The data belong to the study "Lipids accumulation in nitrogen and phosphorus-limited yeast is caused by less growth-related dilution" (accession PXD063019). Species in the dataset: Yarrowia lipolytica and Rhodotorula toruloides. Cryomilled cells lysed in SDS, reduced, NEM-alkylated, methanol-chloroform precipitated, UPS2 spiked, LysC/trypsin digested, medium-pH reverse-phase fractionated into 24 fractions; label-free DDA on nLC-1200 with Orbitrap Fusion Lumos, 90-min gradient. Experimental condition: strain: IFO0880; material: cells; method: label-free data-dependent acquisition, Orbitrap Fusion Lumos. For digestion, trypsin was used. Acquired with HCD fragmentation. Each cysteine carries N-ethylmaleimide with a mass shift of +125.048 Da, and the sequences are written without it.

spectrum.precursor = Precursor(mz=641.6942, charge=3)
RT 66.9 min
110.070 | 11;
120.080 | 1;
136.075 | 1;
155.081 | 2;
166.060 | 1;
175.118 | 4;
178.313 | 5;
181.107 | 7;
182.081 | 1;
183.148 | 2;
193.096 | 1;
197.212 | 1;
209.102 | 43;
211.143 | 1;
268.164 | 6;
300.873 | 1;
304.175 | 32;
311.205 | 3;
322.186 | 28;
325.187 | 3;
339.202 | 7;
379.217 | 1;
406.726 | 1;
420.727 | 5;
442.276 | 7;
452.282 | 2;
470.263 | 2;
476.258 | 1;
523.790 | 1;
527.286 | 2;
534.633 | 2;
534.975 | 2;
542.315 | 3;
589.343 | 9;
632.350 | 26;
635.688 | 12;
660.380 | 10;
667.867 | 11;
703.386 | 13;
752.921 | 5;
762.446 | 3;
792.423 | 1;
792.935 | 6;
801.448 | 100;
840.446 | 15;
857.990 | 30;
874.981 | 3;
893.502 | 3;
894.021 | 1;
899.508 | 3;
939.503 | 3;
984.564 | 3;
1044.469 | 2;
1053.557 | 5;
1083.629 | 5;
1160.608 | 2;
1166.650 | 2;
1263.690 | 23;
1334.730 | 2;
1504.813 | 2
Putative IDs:
  HALPGLAPLNVHNFPAVR, firm, 99%
Modifications: none | Molecular formula: C89H139N27O21 | Mass error: -1.6 ppm | Bond coverage: 15 of 17 | Precursor neutral mass: 1922.061 Da | Cleavage: one end was not made by the enzyme | Stretches of unproven order: P15-V17
Annotated peaks:
| m/z | ion |
|---|---|
| 175.118 | y1 |
| 442.276 | y4 |
| 703.386 | y6 |
| 840.446 | y7 |
| 420.727 | y7²⁺ |
| 939.503 | y8 |
| 470.263 | y8²⁺ |
| 1053.557 | y9 |
| 527.286 | y9²⁺ |
| 1166.650 | y10 |
| 1263.690 | y11 |
| 632.350 | y11²⁺ |
| 752.921 | y14²⁺ |
| 801.448 | y15²⁺ |
| 534.633 | y15³⁺ |
| 857.990 | y16²⁺ |
| 893.502 | y17²⁺ |
| 209.102 | b2 |
| 322.186 | b3 |
| 476.258 | b5 |
| 589.343 | b6 |
| 660.380 | b7 |
| 379.217 | b8²⁺ |
| 984.564 | b10 |
| 1083.629 | b11 |
| 542.315 | b11²⁺ |
| 1334.730 | b13 |
| 667.867 | b13²⁺ |
| 874.981 | b17²⁺ |
| 792.935 | y15-NH3²⁺ |
| 304.175 | b3-H2O |
| 181.107 | a2 |
| 635.688 | precursor-H2O³⁺ |
| 155.081 | PG internal |
| 183.148 | LP-CO internal |
| 211.143 | LP internal |
| 268.164 | LPG internal |
| 325.187 | PLN internal |
| 339.202 | ALPG internal |
| 110.070 | imm H |
| 120.080 | imm F |